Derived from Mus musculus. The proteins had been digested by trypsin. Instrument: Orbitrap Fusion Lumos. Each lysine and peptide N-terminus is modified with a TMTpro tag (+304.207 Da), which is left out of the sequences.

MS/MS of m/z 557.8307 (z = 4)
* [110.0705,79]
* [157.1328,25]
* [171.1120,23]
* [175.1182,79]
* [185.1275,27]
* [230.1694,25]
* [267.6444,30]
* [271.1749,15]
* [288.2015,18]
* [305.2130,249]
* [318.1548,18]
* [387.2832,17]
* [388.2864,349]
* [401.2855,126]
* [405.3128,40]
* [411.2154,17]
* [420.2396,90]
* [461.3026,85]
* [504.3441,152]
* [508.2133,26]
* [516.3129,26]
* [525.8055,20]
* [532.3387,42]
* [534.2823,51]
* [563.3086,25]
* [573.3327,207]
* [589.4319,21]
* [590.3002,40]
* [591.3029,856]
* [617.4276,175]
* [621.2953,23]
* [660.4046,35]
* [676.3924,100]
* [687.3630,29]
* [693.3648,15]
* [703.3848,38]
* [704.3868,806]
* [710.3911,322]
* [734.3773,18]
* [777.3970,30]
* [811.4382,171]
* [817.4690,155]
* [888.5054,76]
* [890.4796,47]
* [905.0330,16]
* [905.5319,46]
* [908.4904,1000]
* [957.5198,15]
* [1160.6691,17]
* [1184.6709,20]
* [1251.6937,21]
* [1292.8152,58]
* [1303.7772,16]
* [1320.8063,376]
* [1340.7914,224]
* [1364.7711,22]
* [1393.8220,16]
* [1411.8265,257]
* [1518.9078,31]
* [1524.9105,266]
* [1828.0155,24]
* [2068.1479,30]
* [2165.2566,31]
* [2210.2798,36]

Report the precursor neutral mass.
Using (m/z − 1.00728) × 4, the mass is 2227.294 Da.

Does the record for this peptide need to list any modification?
No, none to report.

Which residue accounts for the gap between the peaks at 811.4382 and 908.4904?
The peaks are 97.0522 apart, matching proline (P) with residue mass 97.0528.

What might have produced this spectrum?
DNGLLAKPTHGDIIR
Certainty: 0.99

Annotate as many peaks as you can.
* 110.0705 = imm. H
* 157.1328 = internal LA-CO
* 171.1120 = internal GL
* 175.1182 = y1
* 185.1275 = internal LA
* 271.1749 = y2-NH3
* 288.2015 = y2
* 305.2130 = tag ion
* 401.2855 = y3
* 420.2396 = b1
* 504.3441 = internal AK
* 508.2133 = internal PTHGD
* 516.3129 = y4
* 534.2823 = b2
* 563.3086 = a3
* 573.3327 = y5
* 591.3029 = b3
* 617.4276 = internal LAK
* 621.2953 = internal PTHGDI
* 676.3924 = a4
* 687.3630 = b4-NH3
* 693.3648 = y6-NH3
* 704.3868 = b4
* 710.3911 = y6
* 811.4382 = y7
* 817.4690 = b5
* 888.5054 = b6
* 890.4796 = y8-H2O
* 905.0330 = y14^2
* 908.4904 = y8
* 1292.8152 = a7
* 1303.7772 = b7-NH3
* 1320.8063 = b7
* 1340.7914 = y9
* 1393.8220 = y10-H2O
* 1411.8265 = y10
* 1518.9078 = b9
* 1524.9105 = y11
* 1828.0155 = b12

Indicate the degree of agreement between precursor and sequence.
The deviation from the calculated m/z of 557.8306 is +0.1 ppm.